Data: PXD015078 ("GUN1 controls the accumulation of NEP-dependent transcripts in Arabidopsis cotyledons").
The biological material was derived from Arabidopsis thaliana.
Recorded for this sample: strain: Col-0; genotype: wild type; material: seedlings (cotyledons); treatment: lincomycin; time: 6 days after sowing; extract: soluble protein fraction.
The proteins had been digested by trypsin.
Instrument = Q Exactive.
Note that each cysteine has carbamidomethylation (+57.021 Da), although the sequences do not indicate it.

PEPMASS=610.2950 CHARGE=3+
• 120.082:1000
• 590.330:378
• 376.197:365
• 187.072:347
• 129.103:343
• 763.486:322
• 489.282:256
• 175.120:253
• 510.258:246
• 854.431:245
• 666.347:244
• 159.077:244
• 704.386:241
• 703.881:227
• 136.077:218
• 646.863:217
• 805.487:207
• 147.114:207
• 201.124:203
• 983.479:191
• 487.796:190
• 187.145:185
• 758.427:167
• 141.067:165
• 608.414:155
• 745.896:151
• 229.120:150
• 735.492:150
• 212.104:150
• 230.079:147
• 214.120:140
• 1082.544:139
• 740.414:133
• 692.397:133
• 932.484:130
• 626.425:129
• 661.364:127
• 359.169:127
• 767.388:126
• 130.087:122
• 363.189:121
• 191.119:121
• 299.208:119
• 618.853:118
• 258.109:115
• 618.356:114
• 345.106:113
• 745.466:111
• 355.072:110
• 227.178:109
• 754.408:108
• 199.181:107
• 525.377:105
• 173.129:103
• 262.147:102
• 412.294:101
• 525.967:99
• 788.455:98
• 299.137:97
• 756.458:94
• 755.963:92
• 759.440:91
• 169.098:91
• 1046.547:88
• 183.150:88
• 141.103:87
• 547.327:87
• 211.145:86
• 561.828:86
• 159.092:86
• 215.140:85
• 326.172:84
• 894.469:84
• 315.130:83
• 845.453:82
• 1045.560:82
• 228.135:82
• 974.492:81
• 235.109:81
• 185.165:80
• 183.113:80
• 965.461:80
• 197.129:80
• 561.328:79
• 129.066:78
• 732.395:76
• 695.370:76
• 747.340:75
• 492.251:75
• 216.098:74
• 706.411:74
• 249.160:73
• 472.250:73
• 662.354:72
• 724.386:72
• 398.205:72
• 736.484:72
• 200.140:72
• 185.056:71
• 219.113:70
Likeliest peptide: GEAGADFVVESTGVFTDK
Assignment confidence: 99%
Elemental formula: C80H121N19O30 | Explained intensity: 28% | Bonds covered: 11 of 17 | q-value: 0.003 | Order not fixed by the main ion series: G1-E2, A5-V8, G13-V14, T16-D17
Peak labels:
immonium F 120.082
y1-H2O 129.103
y1-NH3 130.087
y1 147.114
a2 159.077
b2 187.072
b3 258.109
b4 315.130
y3 363.189
y4-H2O 492.251
y4 510.258
y6 666.347
b8 747.340
y7 767.388
y8 854.431
y9-H2O 965.461
y9 983.479
y10 1082.544